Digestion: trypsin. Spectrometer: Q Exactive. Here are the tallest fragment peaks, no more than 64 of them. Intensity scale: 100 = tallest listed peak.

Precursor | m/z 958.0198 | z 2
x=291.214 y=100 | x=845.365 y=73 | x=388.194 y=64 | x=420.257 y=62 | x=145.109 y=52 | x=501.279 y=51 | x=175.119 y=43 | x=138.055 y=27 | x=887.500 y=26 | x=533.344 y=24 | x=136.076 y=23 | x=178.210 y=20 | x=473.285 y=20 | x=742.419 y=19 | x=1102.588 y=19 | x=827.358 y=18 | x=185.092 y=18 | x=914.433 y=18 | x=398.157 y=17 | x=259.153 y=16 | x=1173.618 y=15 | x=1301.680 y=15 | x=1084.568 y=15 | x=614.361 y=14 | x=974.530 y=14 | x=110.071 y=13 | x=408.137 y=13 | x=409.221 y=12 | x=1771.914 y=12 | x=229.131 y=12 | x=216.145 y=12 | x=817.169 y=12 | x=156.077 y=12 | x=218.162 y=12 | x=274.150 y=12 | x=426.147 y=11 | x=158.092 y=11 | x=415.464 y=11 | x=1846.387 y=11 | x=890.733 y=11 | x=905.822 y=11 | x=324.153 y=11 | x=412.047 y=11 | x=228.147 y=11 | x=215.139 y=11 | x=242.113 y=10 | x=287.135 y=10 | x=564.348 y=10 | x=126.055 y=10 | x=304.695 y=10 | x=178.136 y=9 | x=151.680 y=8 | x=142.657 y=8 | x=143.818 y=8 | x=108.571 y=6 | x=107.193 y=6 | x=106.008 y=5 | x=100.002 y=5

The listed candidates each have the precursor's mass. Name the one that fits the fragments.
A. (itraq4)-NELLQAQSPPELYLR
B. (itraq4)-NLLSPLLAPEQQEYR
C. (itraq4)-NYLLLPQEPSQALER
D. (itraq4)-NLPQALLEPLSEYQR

Best fit: A

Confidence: near certain
Ions assigned: 175.119 = y1; 564.348 = y4; 887.500 = y7; 974.530 = y8; 1102.588 = y9; 1173.618 = y10; 1301.680 = y11; 259.153 = b1; 388.194 = b2; 501.279 = b3; 614.361 = b4; 742.419 = b5; 158.092 = y1-NH3; 1084.568 = y9-H2O; 473.285 = a3; 287.135 = internal AQS; 324.153 = internal PPE; 136.076 = imm Y; 145.109 = cleaved tag